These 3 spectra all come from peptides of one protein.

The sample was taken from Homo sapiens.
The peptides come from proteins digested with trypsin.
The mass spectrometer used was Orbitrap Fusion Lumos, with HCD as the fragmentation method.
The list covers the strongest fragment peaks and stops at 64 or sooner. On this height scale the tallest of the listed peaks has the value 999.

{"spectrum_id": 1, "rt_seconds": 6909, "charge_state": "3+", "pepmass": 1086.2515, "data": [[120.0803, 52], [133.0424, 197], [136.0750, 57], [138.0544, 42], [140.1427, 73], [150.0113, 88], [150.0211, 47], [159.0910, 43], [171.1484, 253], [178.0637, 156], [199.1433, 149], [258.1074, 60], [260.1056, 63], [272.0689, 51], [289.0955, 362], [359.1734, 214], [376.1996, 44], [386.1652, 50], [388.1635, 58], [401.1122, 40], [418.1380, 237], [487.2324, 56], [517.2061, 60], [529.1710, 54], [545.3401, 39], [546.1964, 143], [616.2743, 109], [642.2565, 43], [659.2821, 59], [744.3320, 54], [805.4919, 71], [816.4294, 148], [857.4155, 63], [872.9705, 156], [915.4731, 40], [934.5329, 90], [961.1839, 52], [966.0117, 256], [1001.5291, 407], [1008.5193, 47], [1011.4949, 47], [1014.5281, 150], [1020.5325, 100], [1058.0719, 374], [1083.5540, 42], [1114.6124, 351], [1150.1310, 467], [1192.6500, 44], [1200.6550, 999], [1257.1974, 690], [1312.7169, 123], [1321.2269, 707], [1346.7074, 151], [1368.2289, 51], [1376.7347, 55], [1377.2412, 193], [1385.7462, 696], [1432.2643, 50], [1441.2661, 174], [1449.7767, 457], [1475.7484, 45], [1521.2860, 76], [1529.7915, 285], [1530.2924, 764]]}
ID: VVC(+57.02)QEQLTALLAWIREPWEELFSIGLR
Conf.: high
Interpreted peaks: 120.0803 = F immonium, 133.0424 = C(cam) immonium, 159.0910 = W immonium, 171.1484 = a2, 199.1433 = b2, 258.1074 = int. QE, 260.1056 = int. VC(+57.02), 289.0955 = int. C(+57.02)Q, 359.1734 = b3, 386.1652 = int. QEQ, 388.1635 = int. VC(+57.02)Q, 418.1380 = int. C(+57.02)QE, 487.2324 = b4, 517.2061 = int. VC(+57.02)QE, 545.3401 = y5, 546.1964 = int. C(+57.02)QEQ, 616.2743 = b5, 744.3320 = b6, 805.4919 = y7, 816.4294 = y13^2, 857.4155 = b7, 872.9705 = y14^2, 934.5329 = y8, 966.0117 = y15^2, 1001.5291 = y16^2, 1011.4949 = b9-H2O, 1058.0719 = y17^2, 1114.6124 = y18^2, 1150.1310 = y19^2, 1200.6550 = y20^2, 1257.1974 = y21^2, 1312.7169 = y22-NH3^2, 1321.2269 = y22^2, 1346.7074 = y11, 1376.7347 = y23-H2O^2, 1377.2412 = y23-NH3^2, 1385.7462 = y23^2, 1441.2661 = y24-NH3^2, 1449.7767 = y24^2, 1475.7484 = y12, 1521.2860 = y25-NH3^2, 1529.7915 = y25^2, 1530.2924 = y25^2 iso1

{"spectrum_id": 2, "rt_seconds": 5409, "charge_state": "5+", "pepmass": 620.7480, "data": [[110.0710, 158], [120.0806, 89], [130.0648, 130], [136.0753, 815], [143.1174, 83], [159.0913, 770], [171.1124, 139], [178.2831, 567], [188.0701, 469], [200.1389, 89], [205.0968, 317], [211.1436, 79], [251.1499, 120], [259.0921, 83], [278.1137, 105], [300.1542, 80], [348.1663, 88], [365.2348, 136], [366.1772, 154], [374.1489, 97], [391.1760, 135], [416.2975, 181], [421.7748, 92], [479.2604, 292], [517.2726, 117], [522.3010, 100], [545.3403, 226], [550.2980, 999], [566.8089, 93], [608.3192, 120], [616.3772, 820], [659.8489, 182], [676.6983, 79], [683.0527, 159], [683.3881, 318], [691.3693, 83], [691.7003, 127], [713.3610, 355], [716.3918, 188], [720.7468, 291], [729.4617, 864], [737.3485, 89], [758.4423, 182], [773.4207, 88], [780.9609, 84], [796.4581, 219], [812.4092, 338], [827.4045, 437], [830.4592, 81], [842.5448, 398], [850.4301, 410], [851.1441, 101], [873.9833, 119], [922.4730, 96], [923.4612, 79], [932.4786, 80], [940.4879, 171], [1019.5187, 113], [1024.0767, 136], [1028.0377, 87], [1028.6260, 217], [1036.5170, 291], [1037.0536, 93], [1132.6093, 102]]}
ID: HLDLAYNLLEGHRELSPLWLLAELRK
Conf.: very high
Interpreted peaks: 110.0710 = H immonium, 136.0753 = Y immonium, 159.0913 = W immonium, 200.1389 = y3-NH3^2, 211.1436 = int. PL, 251.1499 = b2, 278.1137 = int. YN, 300.1542 = int. DLA, 348.1663 = b3-H2O, 365.2348 = y6^2, 366.1772 = b3, 416.2975 = y3, 421.7748 = y7^2, 479.2604 = b4, 522.3010 = a5, 545.3403 = y4, 550.2980 = b5, 616.3772 = y5, 683.0527 = y17^3, 683.3881 = y17^3 iso1, 691.3693 = b18^3, 691.7003 = b18^3 iso1, 713.3610 = b6, 720.7468 = y18^3, 729.4617 = y6, 758.4423 = y19^3, 796.4581 = y20^3, 827.4045 = b7, 842.5448 = y7, 922.4730 = b8-H2O, 923.4612 = b8-NH3, 940.4879 = b8, 1024.0767 = y17^2, 1028.0377 = b18-NH3^2, 1028.6260 = y8

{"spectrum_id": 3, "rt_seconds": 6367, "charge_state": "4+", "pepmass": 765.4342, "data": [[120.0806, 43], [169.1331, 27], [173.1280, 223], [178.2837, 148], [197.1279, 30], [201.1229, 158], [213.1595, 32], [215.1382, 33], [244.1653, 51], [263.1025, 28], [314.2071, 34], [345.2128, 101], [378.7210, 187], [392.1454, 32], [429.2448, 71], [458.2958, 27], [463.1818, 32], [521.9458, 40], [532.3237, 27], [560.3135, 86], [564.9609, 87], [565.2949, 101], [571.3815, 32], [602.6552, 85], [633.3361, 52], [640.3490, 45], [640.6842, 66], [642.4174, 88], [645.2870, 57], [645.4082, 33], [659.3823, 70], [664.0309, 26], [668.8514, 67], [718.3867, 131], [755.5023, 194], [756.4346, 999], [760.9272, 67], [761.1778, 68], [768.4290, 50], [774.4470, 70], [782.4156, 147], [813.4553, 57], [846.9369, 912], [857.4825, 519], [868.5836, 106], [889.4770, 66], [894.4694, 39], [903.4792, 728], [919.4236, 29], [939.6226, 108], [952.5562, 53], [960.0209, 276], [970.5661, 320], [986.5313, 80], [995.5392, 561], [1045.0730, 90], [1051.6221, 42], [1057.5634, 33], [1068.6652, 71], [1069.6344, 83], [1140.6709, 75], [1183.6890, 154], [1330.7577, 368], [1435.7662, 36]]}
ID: RYLVLEPDAHAAVQELLAVLTPVTNVAR
Conf.: very high
Interpreted peaks: 169.1331 = int. PV-CO, 173.1280 = int. VT-CO, 197.1279 = int. PV, 201.1229 = int. VT, 213.1595 = int. LV, 215.1382 = int. LT, 314.2071 = int. VLT, 378.7210 = y7^2, 429.2448 = y8^2, 521.9458 = b14^3, 532.3237 = b4, 560.3135 = y5, 564.9609 = b15^3, 565.2949 = b15^3 iso1, 602.6552 = b16^3, 633.3361 = b11^2, 640.3490 = b17^3, 640.6842 = b17^3 iso1, 645.4082 = b5, 659.3823 = y6, 664.0309 = b18^3, 668.8514 = b12^2, 718.3867 = b13^2, 756.4346 = y7, 760.9272 = parent-H2O^4, 761.1778 = parent-NH3^4, 768.4290 = b21^3, 774.4470 = b6, 782.4156 = b14^2, 846.9369 = b15^2, 857.4825 = y8, 894.4694 = b16-H2O^2, 903.4792 = b16^2, 952.5562 = y9-H2O, 960.0209 = b17^2, 970.5661 = y9, 986.5313 = b8, 995.5392 = b18^2, 1045.0730 = b19^2, 1051.6221 = y10-H2O, 1057.5634 = b9, 1069.6344 = y10, 1140.6709 = y11, 1435.7662 = b13

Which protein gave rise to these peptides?
Serine/threonine-protein kinase 11-interacting protein (STK11IP, Q8N1F8).

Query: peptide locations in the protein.
HLDLAYNLLEGHRELSPLWLLAELRK (258-283), RYLVLEPDAHAAVQELLAVLTPVTNVAR (629-656), VVCQEQLTALLAWIREPWEELFSIGLR (1051-1077).

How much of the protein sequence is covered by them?
Coverage = 81/1088 residues = 7%.